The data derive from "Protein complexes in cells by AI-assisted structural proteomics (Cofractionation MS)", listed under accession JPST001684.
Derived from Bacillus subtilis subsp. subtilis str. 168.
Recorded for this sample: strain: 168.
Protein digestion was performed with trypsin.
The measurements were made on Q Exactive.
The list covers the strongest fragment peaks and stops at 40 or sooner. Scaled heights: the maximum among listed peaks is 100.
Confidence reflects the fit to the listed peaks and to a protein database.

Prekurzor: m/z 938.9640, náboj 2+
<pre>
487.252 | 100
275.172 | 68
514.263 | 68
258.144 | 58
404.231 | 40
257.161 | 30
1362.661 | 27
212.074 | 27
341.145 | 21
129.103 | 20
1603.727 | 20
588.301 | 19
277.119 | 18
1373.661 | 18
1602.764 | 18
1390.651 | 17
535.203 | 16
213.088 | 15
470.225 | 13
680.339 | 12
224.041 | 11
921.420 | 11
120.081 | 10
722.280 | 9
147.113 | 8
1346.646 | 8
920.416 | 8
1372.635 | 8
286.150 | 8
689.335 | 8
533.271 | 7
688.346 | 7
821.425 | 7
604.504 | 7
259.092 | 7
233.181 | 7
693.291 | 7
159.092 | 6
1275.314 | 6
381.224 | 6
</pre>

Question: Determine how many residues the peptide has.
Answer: Residue count: 16.

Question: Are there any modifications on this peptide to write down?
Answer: No, none.

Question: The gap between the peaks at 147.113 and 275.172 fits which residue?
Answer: Delta = 128.059; match: glutamine (Q) (residue mass 128.059).

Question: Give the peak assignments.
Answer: 147.113: y1, 275.172: y2, 487.252: y4, 588.301: y5, 286.150: b2, 514.263: b4, 821.425: b7, 1602.764: b14, 129.103: y1-H2O, 257.161: y2-H2O, 258.144: y2-NH3, 470.225: y4-NH3, 1346.646: y12-NH3, 381.224: b3-H2O, 1373.661: b12-NH3, 213.088: internal PD, 341.145: internal PDQ, 120.081: F immonium

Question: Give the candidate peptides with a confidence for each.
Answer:
#1 ERLDHGIFGYTTPDQK (confident, 98%)

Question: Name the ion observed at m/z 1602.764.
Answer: Peak at m/z 1602.764, assigned b14: the first 14 residues (ERLDHGIFGYTTPD), charge 1+.

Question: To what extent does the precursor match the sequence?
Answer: The calculated m/z comes out at 938.9630, for an error of +1.0 ppm.

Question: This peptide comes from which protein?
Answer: Cystathionine beta-lyase PatB (patB, Q08432), residues 51 to 66.

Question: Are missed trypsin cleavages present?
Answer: Missed after R2; count 1.